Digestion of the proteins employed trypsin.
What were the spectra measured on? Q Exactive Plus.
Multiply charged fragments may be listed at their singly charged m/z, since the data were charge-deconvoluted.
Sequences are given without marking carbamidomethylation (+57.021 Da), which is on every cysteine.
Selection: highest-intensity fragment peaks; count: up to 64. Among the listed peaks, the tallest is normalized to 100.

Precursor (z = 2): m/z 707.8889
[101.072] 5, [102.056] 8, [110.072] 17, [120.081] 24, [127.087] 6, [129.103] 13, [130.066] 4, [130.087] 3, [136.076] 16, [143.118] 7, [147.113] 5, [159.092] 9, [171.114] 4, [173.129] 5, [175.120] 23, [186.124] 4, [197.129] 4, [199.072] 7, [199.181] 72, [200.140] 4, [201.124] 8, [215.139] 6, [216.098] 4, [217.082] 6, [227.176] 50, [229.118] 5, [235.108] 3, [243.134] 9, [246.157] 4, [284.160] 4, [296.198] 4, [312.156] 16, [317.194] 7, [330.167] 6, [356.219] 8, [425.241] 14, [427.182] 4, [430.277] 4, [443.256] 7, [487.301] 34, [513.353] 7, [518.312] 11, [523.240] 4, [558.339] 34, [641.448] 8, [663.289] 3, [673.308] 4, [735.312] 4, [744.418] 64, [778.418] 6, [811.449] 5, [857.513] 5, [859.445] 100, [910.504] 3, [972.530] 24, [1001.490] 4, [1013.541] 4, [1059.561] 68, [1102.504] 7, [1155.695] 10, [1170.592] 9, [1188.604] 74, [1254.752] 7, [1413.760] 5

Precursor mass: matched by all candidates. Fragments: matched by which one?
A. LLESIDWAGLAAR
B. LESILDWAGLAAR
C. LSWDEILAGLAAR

Option A. The b and y ion matches total 14 for A, 12 for B and 7 for C.

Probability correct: 0.99
Fragment annotation: {"102.056": "imm. E", "143.118": "int(GL-CO)", "159.092": "imm. W", "171.114": "int(GL)", "173.129": "int(SI-CO)", "175.120": "y_1", "199.072": "int(ES-H2O)", "199.181": "a_2", "201.124": "int(SI)", "215.139": "int(LE-CO)", "217.082": "int(ES)", "227.176": "b_2", "229.118": "int(ID)", "243.134": "int(LE)", "246.157": "y_2", "312.156": "int(LES-H2O)", "317.194": "y_3", "330.167": "int(LES)", "356.219": "b_3", "425.241": "b_4-H2O", "430.277": "y_4", "443.256": "b_4", "487.301": "y_5", "558.339": "y_6", "744.418": "y_7", "859.445": "y_8", "972.530": "y_9", "1059.561": "y_10", "1170.592": "y_11-H2O", "1188.604": "y_11"}